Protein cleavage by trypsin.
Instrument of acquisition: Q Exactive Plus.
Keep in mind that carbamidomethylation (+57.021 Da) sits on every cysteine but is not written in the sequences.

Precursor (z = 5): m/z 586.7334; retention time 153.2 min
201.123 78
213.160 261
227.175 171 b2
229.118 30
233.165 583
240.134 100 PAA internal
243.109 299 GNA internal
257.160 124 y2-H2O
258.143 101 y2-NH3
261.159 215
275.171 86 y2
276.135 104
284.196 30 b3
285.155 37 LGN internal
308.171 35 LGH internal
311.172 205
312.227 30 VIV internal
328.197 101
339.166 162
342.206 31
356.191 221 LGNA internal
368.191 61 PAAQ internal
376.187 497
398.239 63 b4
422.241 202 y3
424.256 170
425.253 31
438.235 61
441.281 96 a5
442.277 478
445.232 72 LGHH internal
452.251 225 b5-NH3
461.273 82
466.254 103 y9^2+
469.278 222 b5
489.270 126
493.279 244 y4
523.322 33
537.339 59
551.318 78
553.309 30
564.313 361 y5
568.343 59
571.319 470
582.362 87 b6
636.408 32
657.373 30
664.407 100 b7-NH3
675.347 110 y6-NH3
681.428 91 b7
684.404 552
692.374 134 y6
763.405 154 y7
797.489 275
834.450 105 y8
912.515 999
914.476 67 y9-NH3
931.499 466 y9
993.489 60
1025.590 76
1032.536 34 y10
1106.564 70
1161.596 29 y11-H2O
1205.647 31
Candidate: LLGNAIVIVLGHHLGKDFTPAAQAAFQK 99%
Modifications: none
Matched intensity: 41%
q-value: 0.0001
Observed mass: 2928.631 Da
Residues the ladder does not order: I8-F18, Q27-K28